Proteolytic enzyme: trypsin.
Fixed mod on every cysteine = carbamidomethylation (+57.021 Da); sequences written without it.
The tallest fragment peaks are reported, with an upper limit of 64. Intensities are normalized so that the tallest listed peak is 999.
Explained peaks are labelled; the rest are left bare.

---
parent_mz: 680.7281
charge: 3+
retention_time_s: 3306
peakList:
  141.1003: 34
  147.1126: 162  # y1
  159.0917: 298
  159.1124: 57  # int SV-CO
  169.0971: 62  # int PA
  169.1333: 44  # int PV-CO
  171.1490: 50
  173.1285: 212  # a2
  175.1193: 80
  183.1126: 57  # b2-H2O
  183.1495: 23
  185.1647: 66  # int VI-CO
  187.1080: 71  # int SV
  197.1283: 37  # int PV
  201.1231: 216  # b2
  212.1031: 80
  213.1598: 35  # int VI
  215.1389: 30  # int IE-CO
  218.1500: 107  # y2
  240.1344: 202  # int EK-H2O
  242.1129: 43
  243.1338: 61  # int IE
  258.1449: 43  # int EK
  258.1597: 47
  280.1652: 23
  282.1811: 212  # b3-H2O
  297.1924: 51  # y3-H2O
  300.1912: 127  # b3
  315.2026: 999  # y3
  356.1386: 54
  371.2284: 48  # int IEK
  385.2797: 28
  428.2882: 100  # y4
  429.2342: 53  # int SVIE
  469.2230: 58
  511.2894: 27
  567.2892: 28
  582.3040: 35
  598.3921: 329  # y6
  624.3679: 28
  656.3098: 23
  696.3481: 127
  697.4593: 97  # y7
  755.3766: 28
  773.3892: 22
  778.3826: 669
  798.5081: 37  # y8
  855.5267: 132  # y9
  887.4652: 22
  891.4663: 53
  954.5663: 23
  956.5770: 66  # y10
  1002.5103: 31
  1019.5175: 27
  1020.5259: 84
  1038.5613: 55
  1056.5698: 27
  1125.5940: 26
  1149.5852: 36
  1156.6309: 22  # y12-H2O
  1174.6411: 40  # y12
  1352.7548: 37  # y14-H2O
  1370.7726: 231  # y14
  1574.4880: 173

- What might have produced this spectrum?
  1) ISVIEKPVSMTGTVGLIPAK [almost certain, 99%]
Likely co-fragmented peptide: SMHLLNPNLQIPNGYATR [z=3] - y1 175.1193, b3 356.1386, b4 469.2230, y5 567.2892, b5 582.3040, b6 696.3481, y7 778.3826, y8 891.4663, b9 1020.5259